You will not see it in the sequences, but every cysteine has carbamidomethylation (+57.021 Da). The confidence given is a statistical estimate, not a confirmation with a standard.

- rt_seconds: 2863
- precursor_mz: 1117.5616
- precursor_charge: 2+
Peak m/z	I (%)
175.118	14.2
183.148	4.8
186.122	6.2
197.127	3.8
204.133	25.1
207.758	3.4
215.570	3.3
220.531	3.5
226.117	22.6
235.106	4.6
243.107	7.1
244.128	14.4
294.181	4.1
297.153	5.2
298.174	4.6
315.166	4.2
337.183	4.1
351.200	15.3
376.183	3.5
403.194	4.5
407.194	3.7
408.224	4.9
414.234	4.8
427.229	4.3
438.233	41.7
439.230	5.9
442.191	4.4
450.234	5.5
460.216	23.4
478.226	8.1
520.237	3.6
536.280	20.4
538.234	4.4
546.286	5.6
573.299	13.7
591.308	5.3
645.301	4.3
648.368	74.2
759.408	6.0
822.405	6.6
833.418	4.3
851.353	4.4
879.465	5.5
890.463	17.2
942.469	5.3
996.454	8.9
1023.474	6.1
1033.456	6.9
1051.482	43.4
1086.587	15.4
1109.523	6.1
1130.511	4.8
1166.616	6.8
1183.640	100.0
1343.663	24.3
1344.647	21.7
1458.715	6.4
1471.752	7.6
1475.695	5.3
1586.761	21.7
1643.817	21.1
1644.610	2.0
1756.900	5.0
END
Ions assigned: 186.12 [y2-H2O], 197.13 [int(PV)], 204.13 [y2], 226.12 [b3-H2O], 235.11 [int(YA)], 243.11 [int(NQ)], 244.13 [b3], 294.18 [int(PPV)], 298.17 [int(PLS)], 351.20 [y3], 407.19 [b4], 408.22 [int(PPVN)], 414.23 [int(LGDK)], 438.23 [y4], 439.23 [int(PVNQ)], 450.23 [a5], 460.22 [b5-H2O], 478.23 [b5], 536.28 [int(PPVNQ)], 573.30 [b6-H2O], 591.31 [b6], 648.37 [y6], 759.41 [y7-NH3], 822.41 [y15 2+], 833.42 [b16-H2O 2+], 890.46 [y8], 942.47 [b18 2+], 1033.46 [b10-H2O], 1051.48 [b10], 1086.59 [y10], 1130.51 [b11-H2O], 1166.62 [y11-NH3], 1183.64 [y11], 1343.66 [y12], 1344.65 [b13], 1458.72 [b14], 1471.75 [y13], 1586.76 [b15], 1643.82 [y15], 1756.90 [y16]
Leading candidate: GSVYALGDKCPPVNQPLSFGK
Assignment confidence: 90%
PTMs: only the fixed ones
Elemental formula: C100H156N26O30S
Monoisotopic mass: 2233.1201 Da
Backbone bonds with an ion: 14 of 20
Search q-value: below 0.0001
Taxon: Phaeodactylum tricornutum
Observed mass: 2233.109 Da
Residues whose order the peaks leave open: G1-V3, G7-D8, P12-V13, P16-L17, G20-K21

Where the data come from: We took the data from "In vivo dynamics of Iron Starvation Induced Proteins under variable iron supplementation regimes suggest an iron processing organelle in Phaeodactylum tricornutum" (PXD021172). Sample organism: Phaeodactylum tricornutum. Protein cleavage by trypsin. The experiment used Q Exactive Plus as its mass spectrometer.